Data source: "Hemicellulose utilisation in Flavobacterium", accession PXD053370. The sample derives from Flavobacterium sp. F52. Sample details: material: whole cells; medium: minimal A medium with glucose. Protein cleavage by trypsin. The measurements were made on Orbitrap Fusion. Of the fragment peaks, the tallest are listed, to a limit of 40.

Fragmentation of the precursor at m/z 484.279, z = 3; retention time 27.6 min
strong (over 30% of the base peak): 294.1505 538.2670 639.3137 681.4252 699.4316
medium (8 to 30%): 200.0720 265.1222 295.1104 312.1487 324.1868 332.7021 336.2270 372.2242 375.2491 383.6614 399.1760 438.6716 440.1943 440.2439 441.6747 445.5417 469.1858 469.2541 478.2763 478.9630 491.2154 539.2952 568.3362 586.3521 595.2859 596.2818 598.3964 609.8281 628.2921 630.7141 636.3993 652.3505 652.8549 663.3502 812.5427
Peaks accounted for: 294.1505: y2, 538.2670: y4, 639.3137: y5, 372.2242: b3, 586.3521: b5, 699.4316: b6, 652.8549: b11 2+, 568.3362: b5-H2O, 681.4252: b6-H2O, 478.2763: precursor-H2O 3+
Putative peptide: KKDLTIITPFM[Oxidation]K
Chance of being right: 0.90
Mods: oxidation on M11 | Calculated mass: 1449.8265 Da | Intensity explained: 39% | Bonds covered: 7 of 11 | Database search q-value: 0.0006 | Precursor neutral mass: 1449.815 Da